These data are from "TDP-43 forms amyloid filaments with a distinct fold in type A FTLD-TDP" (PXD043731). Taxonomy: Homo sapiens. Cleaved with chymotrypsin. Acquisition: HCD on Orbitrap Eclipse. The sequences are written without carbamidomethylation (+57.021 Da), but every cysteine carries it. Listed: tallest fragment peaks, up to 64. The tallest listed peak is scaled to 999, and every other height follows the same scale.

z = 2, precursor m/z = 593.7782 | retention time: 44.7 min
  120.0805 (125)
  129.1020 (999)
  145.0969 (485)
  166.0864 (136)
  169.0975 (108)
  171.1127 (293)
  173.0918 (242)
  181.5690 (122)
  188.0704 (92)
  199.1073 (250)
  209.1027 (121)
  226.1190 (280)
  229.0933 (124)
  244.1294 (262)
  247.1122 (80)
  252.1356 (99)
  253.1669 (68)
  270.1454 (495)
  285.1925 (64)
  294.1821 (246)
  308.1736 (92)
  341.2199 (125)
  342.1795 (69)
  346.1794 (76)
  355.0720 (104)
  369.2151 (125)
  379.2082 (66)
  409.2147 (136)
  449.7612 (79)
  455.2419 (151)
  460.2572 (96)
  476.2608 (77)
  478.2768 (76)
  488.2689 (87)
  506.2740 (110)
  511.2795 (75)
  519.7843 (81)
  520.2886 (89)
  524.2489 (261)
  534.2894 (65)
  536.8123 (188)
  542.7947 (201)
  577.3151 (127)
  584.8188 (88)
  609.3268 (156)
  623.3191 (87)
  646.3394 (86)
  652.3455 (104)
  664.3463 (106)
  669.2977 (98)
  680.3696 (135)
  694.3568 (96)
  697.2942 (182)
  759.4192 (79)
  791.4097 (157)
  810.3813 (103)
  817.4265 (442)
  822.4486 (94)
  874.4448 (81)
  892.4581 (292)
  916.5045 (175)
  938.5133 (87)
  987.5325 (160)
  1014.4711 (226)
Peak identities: {"y3+": 455.24, "y9+": 1014.47, "b2+": 173.09, "a2+": 145.10}
Potential peptides:
- TASGDQTAHIW | uncertain, 60%
Observed mass: 1185.542 Da